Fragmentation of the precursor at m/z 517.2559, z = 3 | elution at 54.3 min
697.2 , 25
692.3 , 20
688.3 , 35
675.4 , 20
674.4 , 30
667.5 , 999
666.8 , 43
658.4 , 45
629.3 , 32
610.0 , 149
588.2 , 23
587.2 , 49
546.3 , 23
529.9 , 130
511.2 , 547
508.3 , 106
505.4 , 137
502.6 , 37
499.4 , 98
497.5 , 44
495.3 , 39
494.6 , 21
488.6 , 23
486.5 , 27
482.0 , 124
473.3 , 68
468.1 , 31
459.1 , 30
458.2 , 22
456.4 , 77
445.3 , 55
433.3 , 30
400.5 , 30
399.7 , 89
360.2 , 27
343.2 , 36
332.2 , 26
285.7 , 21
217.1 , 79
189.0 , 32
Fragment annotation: b2 = 217.1 | b3 = 332.2 | y5 2+ = 399.7 | y6 2+ = 456.4 | b8-H2O 2+ = 482.0 | p-H2O 3+ = 511.2 | y7 2+ = 529.9 | y8 2+ = 610.0 | y9 2+ = 667.5
Proposed sequence: SEDC(cam)FILDHGK(tmt)
Confidence in the match: 99%
Molecular formula: C64[13C]4H105N16[15N]O22S; Intensity explained: 64%; Bond coverage: 5 of 10; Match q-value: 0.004

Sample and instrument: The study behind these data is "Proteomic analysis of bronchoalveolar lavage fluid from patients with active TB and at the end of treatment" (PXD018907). Sample: Homo sapiens. BALF supernatant filtered, concentrated, albumin/IgG depleted, acetone precipitated, FASP trypsin digestion, TMT 10-plex labelling, pooled, C18 StageTip high-pH fractionation (10 fractions); nanoLC C18, Orbitrap Fusion Lumos, positive DDA SPS-MS3. The sample: material: bronchoalveolar lavage fluid supernatant; mixed groups: active TB pretreatment and end of treatment in one TMT set; extract: albumin and IgG depleted, C18 StageTip fractionated peptides; fraction: fraction 2. The sample was digested using trypsin. Acquired on Orbitrap Fusion Lumos with CID. Low-resolution MS/MS; allow 0.5 m/z on fragment masses.